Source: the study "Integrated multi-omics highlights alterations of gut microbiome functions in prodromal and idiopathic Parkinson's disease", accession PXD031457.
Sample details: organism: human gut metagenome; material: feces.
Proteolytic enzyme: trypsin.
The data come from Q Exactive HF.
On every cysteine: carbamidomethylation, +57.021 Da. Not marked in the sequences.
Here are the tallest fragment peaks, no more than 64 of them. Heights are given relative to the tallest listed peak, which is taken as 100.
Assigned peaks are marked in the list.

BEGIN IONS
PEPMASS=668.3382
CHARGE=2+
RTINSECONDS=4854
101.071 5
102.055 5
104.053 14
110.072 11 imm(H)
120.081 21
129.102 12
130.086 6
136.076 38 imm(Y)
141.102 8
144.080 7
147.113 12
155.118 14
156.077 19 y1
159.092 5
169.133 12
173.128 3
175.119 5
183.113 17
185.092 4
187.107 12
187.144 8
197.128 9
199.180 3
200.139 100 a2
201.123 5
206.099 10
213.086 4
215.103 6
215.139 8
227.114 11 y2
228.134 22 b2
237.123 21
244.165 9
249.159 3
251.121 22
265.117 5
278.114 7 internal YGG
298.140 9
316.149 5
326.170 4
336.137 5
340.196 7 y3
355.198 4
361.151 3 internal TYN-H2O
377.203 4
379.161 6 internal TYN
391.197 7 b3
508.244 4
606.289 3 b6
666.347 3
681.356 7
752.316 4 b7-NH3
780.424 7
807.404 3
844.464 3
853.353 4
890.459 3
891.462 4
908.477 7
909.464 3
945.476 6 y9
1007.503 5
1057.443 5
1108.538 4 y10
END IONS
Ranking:
1. NIYGGTYNLLAH (very high)
Formula: C61H90N16O18 | Bonds covered: 6 of 11 | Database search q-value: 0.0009 | Peptide ends: one end was not made by the enzyme | Order not fixed by the main ion series: N1-I2, G4-T6, Y7-L9